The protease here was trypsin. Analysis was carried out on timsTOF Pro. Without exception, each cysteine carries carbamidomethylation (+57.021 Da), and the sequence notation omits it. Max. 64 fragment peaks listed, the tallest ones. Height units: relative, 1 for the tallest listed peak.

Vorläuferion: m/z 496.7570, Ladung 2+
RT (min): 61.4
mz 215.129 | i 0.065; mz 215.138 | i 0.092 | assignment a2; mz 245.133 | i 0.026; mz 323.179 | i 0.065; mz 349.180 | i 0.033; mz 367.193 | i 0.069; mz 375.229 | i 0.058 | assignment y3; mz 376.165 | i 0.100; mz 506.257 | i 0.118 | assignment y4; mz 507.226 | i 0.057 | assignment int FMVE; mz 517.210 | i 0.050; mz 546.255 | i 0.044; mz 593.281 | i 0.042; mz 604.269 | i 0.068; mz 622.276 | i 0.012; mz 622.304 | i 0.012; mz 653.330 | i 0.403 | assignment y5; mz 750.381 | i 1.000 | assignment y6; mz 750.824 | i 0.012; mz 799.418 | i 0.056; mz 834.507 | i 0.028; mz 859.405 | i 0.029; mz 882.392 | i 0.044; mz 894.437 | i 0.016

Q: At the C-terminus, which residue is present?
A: K (lysine).

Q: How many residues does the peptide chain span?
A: Residue count: 8.

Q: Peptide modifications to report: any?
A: Nope.

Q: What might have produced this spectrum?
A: ELPFMVEK
Chance of being right: 0.95
Alternatives: -